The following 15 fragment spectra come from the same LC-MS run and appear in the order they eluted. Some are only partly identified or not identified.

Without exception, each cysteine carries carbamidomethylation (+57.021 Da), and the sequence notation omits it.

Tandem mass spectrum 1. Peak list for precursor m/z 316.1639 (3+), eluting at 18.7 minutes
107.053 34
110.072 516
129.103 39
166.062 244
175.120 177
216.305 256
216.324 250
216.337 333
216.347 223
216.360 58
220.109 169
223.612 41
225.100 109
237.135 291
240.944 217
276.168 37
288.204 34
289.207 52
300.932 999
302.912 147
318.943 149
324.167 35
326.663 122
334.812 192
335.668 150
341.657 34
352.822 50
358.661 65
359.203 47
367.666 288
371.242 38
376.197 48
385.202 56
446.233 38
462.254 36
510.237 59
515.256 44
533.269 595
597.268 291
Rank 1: IVHSSM[Oxidation]TR (prob. 0.99)
Modified residues: oxidation on M6
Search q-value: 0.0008
Fragment matches:
175.12	y1
276.17	y2
510.24	y4
597.27	y5
367.67	y6++
359.20	y3-CH4SO
533.27	y5-CH4SO
335.67	y6-CH4SO++
358.66	y6-H2O++
324.17	int VHS
110.07	Imm-H

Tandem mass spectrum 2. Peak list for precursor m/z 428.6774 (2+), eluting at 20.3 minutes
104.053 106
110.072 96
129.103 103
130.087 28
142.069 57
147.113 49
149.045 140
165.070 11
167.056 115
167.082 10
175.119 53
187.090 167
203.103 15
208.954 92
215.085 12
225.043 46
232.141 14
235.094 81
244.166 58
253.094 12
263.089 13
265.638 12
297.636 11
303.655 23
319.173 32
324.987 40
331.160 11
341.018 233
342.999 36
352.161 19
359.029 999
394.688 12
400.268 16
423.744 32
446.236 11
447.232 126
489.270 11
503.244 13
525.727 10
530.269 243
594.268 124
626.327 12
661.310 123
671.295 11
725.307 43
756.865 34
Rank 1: MMM[Oxidation]QSGR (prob. 0.99)
Modified residues: oxidation on M3
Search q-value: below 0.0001
Fragment matches:
175.12	y1
232.14	y2
319.17	y3
447.23	y4
594.27	y5
297.64	y5++
725.31	y6
263.09	b2
530.27	y5-CH4SO
265.64	y5-CH4SO++
661.31	y6-CH4SO
235.09	a2
104.05	Imm-M

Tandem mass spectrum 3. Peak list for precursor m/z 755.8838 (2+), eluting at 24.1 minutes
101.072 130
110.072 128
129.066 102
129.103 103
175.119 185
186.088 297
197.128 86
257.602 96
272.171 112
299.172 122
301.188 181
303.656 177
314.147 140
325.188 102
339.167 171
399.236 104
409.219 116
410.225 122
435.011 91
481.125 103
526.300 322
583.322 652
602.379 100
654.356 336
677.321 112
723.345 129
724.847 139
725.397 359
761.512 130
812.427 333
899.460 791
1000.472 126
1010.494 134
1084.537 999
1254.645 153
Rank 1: GAQGLGQSSAAGPQGPK (prob. 0.99)
Modified residues: none
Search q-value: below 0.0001
Fragment matches:
301.19	y3
526.30	y5
583.32	y6
654.36	y7
725.40	y8
812.43	y9
899.46	y10
1084.54	y12
1254.65	y14
129.07	b2
314.15	b4
129.10	y1-H2O
1010.49	y11-NH3
409.22	b5-H2O
101.07	a2
186.09	int QG
299.17	int QGL

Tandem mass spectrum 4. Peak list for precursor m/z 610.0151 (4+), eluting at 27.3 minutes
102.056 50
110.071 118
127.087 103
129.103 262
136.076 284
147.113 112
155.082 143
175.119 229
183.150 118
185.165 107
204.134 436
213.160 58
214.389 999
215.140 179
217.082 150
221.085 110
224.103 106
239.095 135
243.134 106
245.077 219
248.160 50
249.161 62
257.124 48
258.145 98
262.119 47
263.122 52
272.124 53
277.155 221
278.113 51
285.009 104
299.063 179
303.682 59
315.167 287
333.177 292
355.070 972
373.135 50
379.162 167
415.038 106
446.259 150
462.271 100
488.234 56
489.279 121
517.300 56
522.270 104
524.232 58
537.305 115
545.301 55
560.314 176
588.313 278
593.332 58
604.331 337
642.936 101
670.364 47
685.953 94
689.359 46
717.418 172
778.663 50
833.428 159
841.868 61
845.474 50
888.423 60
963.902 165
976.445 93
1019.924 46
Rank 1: NGPLEEDGERYDEDEEAAKDR (prob. 0.90)
Modified residues: none
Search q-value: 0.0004
Fragment matches:
175.12	y1
489.28	y4
560.31	y5
689.36	y6
841.87	y14++
963.90	y16++
642.94	y16+++
685.95	y17+++
102.06	Imm-E
136.08	Imm-Y

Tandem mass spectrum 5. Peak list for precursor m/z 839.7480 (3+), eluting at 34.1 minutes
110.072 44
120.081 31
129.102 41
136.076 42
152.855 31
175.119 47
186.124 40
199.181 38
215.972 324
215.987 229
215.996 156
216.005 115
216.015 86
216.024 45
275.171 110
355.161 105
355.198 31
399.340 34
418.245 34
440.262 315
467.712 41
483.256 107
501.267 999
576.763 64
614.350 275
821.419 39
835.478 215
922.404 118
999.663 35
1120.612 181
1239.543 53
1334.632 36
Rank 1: ASPGHSPHYFAASSPTSPNALPPAR (prob. 0.90)
Modified residues: none
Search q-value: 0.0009
Fragment matches:
175.12	y1
440.26	y4
835.48	y8
418.25	y8++
1120.61	y11
467.71	b9++
576.76	b11++
110.07	Imm-H
120.08	Imm-F
136.08	Imm-Y

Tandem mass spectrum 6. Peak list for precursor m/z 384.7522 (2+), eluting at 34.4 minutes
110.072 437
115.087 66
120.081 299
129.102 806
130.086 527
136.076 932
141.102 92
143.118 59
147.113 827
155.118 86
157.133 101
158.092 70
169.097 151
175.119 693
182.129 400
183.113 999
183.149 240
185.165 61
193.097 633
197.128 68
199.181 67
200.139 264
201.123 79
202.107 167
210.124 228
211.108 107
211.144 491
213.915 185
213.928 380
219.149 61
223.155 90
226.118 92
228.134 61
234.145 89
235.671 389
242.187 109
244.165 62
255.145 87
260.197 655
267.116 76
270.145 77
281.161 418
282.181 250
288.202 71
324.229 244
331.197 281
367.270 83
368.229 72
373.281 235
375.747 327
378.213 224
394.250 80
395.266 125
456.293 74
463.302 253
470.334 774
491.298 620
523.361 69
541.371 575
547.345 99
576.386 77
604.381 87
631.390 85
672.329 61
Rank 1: QVAPLLK (prob. 0.99)
Modified residues: none
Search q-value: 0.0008
Fragment matches:
147.11	y1
260.20	y2
373.28	y3
470.33	y4
235.67	y4++
541.37	y5
228.13	b2
129.10	y1-H2O
130.09	y1-NH3
242.19	y2-H2O
210.12	b2-H2O
211.11	b2-NH3
281.16	b3-H2O
378.21	b4-H2O
491.30	b5-H2O
604.38	b6-H2O
200.14	a2
375.75	parent-H2O++
282.18	int APL
324.23	int PLL
395.27	int APLL

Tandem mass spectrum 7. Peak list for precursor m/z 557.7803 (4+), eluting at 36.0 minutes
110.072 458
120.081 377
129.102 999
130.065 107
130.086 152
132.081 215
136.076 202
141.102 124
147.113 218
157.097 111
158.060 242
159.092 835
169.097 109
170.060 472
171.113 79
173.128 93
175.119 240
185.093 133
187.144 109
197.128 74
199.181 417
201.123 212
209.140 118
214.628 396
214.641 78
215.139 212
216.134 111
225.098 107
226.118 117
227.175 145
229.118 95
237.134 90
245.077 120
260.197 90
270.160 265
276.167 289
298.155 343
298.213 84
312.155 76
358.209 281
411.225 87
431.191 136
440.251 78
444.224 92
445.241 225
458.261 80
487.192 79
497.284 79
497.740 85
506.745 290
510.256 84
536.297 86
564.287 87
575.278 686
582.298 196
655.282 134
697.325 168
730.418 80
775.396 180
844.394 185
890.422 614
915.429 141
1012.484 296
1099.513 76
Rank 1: WKELSKEDLSPAFDHSPNK (prob. 0.99)
Modified residues: none
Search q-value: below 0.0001
Fragment matches:
147.11	y1
358.21	y3
445.24	y4
582.30	y5
697.33	y6
844.39	y7
915.43	y8
1012.48	y9
506.75	y9++
1099.51	y10
444.22	b3
129.10	y1-H2O
130.09	y1-NH3
564.29	y5-H2O
497.74	y9-H2O++
298.16	b2-NH3
431.19	int PAFD
458.26	int KELS
487.19	int FDHS
655.28	int PAFDHS
110.07	Imm-H
120.08	Imm-F
159.09	Imm-W

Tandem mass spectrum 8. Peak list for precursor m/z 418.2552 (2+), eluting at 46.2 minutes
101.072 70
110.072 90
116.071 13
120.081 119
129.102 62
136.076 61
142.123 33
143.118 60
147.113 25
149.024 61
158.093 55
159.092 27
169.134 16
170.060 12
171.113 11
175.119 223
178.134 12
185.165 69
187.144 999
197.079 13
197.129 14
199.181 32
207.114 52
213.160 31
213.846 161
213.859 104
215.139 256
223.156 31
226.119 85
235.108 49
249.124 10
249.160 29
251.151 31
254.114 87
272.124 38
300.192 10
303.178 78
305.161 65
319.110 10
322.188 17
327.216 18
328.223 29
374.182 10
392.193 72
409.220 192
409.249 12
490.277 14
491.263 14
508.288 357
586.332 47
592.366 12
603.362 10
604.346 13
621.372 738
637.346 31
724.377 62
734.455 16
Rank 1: TLLVFSR (prob. 0.85); TLLVSFR (prob. 0.05); TILVFSR (prob. 0.05)
Modified residues: none
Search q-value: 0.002
Fragment matches (best match):
175.12	y1
409.22	y3
508.29	y4
621.37	y5
734.46	y6
215.14	b2
328.22	b3
158.09	y1-NH3
392.19	y3-NH3
490.28	y4-H2O
491.26	y4-NH3
603.36	y5-H2O
604.35	y5-NH3
197.13	b2-H2O
187.14	a2
409.25	parent-H2O++
185.17	int LV-CO
207.11	int FS-CO
213.16	int LV
235.11	int FS
120.08	Imm-F

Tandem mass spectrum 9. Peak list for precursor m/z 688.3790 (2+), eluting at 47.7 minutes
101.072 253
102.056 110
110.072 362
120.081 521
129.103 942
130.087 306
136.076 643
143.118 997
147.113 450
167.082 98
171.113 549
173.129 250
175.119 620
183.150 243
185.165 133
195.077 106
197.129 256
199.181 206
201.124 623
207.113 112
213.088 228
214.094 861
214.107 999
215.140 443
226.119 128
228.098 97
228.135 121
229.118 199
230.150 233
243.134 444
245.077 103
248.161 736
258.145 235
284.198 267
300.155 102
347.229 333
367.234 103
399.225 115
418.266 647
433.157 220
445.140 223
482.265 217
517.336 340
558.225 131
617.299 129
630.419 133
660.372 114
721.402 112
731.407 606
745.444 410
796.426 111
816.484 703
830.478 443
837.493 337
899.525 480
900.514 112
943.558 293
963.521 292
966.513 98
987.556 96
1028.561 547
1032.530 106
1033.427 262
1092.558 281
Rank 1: GIIEM[Oxidation]ADLVAVTK (prob. 0.99)
Modified residues: oxidation on M5
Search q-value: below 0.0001
Fragment matches:
147.11	y1
248.16	y2
347.23	y3
418.27	y4
517.34	y5
630.42	y6
745.44	y7
816.48	y8
963.52	y9
482.27	y9++
1092.56	y10
171.11	b2
284.20	b3
129.10	y1-H2O
130.09	y1-NH3
230.15	y2-H2O
899.53	y9-CH4SO
1028.56	y10-CH4SO
143.12	a2
300.16	int ADL
399.23	int ADLV
102.06	Imm-E

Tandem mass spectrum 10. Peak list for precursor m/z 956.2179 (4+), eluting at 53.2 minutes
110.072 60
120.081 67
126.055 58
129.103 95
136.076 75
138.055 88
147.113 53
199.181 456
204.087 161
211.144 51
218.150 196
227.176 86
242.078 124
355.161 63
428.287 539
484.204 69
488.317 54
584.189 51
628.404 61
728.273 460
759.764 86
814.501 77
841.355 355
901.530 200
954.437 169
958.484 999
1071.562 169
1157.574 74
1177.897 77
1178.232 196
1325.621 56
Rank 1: LLDNM[Oxidation]AEFFRPTEQDLQHGNSM[Oxidation]NSLSSVSLPLAK (prob. 0.60); none of these (prob. 0.40)
Fragment matches:
147.11	y1
218.15	y2
428.29	y4
628.40	y6
814.50	y8
901.53	y9
227.18	b2
129.10	y1-H2O
199.18	a2
110.07	Imm-H
120.08	Imm-F

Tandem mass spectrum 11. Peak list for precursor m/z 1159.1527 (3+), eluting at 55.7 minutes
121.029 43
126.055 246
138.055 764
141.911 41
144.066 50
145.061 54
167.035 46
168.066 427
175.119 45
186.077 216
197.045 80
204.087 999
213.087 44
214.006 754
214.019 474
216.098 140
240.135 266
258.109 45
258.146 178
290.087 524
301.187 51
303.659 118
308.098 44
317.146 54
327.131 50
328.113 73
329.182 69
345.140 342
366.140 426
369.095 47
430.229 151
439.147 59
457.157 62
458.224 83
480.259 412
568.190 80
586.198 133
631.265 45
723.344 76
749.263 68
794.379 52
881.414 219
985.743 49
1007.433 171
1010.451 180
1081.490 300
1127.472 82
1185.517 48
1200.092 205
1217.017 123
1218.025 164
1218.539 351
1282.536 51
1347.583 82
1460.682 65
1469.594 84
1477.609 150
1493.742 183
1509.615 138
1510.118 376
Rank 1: LSGAEPDDEEYQEFEEM[Oxidation]LEHAESAQDFASR (prob. 0.90)
Modified residues: oxidation on M17
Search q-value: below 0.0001
Fragment matches:
175.12	y1
480.26	y4
723.34	y6
794.38	y7
881.41	y8
1010.45	y9
1081.49	y10
1218.54	y11
1347.58	y12
1460.68	y13
1217.02	y20++
1509.62	y25++
258.15	b3
329.18	b4
458.22	b5
1477.61	y25-CH4SO++
240.14	b3-H2O
301.19	a4
430.23	a5
216.10	int SGA
258.11	int GAE
328.11	int PDD
345.14	int SGAE
457.16	int EPDD
586.20	int PDDEE
749.26	int PDDEEY
1510.12	y25++ M+1

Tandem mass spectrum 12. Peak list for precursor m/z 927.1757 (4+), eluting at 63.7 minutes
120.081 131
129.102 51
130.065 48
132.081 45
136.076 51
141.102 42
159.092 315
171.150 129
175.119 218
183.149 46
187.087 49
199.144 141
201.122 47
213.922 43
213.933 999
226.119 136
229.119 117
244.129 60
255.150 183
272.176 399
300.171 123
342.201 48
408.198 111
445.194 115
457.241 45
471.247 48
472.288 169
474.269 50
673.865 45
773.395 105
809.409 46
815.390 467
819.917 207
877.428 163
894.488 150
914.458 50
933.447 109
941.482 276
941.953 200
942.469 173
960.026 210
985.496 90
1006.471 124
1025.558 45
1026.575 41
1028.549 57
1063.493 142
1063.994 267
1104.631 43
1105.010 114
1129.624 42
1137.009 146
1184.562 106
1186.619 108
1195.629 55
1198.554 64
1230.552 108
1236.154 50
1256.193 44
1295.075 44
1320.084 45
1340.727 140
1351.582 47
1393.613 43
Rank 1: WILDTDIFNEWM[Oxidation]NEEDYEVDENRKPVSFR (prob. 0.90)
Modified residues: oxidation on M12
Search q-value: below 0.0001
Fragment matches:
175.12	y1
673.87	y11++
819.92	y13++
877.43	y14++
941.95	y15++
1006.47	y16++
1063.49	y17++
1137.01	y18++
1351.58	y21++
300.17	b2
1105.01	y18-CH4SO++
272.18	a2
342.20	int ILD
445.19	int LDTD
120.08	Imm-F
136.08	Imm-Y
159.09	Imm-W
1063.99	y17++ M+1

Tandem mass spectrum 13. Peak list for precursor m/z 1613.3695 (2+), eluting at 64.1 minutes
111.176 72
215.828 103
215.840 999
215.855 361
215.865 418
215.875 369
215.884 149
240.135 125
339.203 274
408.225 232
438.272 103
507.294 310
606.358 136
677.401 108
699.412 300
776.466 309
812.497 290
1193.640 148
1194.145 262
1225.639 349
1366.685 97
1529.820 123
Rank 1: VAPAPAAVVPPTGPGM[Oxidation]APVPTGVFTDIPISNIR (prob. 0.60); none of these (prob. 0.40)
Fragment matches:
699.41	y6
812.50	y7
1529.82	y14
1225.64	y24++
339.20	b4
507.29	b6
677.40	b8
776.47	b9
1193.64	y24-CH4SO++
240.14	int APA
408.23	int PAPAA
438.27	int PAAVV
1194.15	y24-CH4SO++ M+1

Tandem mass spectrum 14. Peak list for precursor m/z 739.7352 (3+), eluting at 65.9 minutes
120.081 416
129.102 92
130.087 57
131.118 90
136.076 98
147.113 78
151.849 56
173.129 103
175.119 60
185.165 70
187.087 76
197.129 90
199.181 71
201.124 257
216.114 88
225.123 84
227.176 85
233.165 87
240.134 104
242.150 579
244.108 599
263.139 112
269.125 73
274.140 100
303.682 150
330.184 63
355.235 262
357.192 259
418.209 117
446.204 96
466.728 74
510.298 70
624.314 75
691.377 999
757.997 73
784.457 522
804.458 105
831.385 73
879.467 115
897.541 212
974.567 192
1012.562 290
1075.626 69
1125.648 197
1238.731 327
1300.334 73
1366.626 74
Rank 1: GWLLASLDGQTTGLIPANYVK (prob. 0.90)
Modified residues: none
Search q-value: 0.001
Fragment matches:
147.11	y1
691.38	y6
804.46	y7
974.57	y9
244.11	b2
357.19	b3
129.10	y1-H2O
130.09	y1-NH3
216.11	a2
446.20	int PANY
136.08	Imm-Y
Looks chimeric with: IQLLDLPGIIEGAK, 2+, precursor 740.44. Ions: b2 242.15, b3 355.24, y8 784.46, y9 897.54, y10 1012.56, y11 1125.65, y12 1238.73

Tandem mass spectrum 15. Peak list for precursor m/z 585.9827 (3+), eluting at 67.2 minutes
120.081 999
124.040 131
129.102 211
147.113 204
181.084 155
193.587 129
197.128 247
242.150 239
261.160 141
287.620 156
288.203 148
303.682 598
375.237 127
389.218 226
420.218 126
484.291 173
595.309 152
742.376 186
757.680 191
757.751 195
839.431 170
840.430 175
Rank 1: QLFLITNSPFSFVDK (prob. 0.90)
Modified residues: none
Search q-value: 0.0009
Fragment matches:
147.11	y1
595.31	y5
742.38	y6
839.43	y7
420.22	y7++
242.15	b2
389.22	b3
129.10	y1-H2O
484.29	b4-H2O
261.16	int LF
120.08	Imm-F
840.43	y7 M+1

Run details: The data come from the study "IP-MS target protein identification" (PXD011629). Recorded for this sample: material: SDS-PAGE gel band of immunoprecipitate; treatment: immunoprecipitation with monoclonal antibody; extract: antibody pull-down, in-gel digest. Protease for the digest: trypsin. The fragmentation method was HCD.